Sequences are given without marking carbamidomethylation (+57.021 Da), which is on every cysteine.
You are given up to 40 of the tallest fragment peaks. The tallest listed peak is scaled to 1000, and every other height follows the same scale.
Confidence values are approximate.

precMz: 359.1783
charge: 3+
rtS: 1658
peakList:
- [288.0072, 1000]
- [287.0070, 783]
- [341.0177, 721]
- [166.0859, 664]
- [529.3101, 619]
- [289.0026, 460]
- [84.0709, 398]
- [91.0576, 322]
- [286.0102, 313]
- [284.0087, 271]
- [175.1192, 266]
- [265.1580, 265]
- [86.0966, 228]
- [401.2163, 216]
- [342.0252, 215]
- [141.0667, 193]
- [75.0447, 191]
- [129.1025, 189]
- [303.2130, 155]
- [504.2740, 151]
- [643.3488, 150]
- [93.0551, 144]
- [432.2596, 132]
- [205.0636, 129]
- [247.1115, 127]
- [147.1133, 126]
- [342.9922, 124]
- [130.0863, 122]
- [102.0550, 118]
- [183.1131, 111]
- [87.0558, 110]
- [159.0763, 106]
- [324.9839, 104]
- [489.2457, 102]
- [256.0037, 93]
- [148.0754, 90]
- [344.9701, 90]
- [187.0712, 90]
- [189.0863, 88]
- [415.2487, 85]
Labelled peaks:
y1 +K 147.11
y2 +R 303.21
y3 +E 432.26
y4 +P 529.31
y4²⁺ 265.16
y5 +N 643.35
b2 +VM[Oxidation] 247.11
y1-H2O 129.10
y1-NH3 130.09
b2-CH4SO 183.11
immonium N 87.06
immonium E 102.06
Candidates:
1) VM[Oxidation]GENPERK (secure, 99%)
PTMs: oxidation on M2
Calculated mass: 1074.5128 Da
Precursor error: +0.3 ppm
Share of listed intensity explained: 23%
Bond coverage: 6 of 8
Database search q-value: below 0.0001
Source protein: PTS system mannose-specific EIIAB component (manL, A0A0H2ZLY8)
Protein positions: 80-88
Protein's organism: Streptococcus pneumoniae

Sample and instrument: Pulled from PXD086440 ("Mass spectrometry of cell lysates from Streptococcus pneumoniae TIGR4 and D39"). Species listed for the study: Streptococcus pneumoniae TIGR4 and Streptococcus pneumoniae D39. Proteins were subjected to digestion with trypsin. The instrument in this experiment was Q Exactive HF.